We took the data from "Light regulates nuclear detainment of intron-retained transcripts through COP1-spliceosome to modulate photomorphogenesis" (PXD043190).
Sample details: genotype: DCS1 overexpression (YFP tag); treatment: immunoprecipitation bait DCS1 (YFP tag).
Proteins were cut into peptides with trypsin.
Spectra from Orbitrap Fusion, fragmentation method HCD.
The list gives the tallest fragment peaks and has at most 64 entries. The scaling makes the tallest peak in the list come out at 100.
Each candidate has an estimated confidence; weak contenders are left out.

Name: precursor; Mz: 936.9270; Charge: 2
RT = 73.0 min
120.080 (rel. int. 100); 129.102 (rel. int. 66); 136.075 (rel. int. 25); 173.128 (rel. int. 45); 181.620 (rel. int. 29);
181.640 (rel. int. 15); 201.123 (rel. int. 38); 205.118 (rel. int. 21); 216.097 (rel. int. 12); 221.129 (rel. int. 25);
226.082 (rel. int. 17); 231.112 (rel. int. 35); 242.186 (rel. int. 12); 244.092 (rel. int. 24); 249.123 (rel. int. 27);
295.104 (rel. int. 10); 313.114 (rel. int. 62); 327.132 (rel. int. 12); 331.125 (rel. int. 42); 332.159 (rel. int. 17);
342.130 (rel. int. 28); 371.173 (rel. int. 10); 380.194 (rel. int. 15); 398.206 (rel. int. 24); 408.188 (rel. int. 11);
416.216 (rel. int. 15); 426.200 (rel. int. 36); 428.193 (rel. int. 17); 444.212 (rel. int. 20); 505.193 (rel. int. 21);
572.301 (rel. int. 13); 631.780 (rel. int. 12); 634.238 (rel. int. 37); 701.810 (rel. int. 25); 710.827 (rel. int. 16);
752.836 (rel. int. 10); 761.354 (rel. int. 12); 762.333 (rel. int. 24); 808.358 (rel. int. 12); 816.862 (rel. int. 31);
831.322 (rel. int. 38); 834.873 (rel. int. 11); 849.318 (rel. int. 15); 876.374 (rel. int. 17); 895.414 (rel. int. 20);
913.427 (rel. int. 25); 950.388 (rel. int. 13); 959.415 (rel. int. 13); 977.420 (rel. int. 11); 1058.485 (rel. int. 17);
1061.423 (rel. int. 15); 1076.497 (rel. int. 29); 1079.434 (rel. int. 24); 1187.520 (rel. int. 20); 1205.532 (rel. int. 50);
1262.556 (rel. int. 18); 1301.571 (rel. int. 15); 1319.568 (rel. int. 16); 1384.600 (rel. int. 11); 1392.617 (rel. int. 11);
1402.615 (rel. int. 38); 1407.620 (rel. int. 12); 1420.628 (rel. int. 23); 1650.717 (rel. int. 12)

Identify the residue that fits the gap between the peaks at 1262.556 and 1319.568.
Gap of 57.012 observed, consistent with residue mass 57.021 for glycine (G).

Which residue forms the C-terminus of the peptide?
S (serine).

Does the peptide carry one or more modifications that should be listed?
No, there is none to report.

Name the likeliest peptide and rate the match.
ENSLKPEDYEGGTFTVS
Estimated probability: 99%

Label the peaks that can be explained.
Imm-F at 120.080, b3-H2O at 313.114, b10 at 1205.532, int. SL-CO at 173.128, b3 at 331.125, b13-H2O at 1402.615, int. SL at 201.123, int. PEDYE at 634.238, b4-H2O at 426.200, int. TF-H2O at 231.112, b9 at 1076.497, int. PED at 342.130, int. TF at 249.123, b8 at 913.427, Imm-Y at 136.075, int. TF-CO at 221.129, b13-H2O++ at 701.810, b2 at 244.092, b13 at 1420.628, y2 at 205.118, int. PEDY at 505.193, b4 at 444.212, b8-H2O at 895.414, b10-H2O at 1187.520, b11 at 1262.556, b2-H2O at 226.082, b9-H2O at 1058.485, b13++ at 710.827, b12 at 1319.568, y12 at 1301.571, a4 at 416.216, b5 at 572.301, b11++ at 631.780, b15-H2O at 1650.717, int. LK at 242.186, a2 at 216.097, b15++ at 834.873

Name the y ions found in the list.
y2 and y12.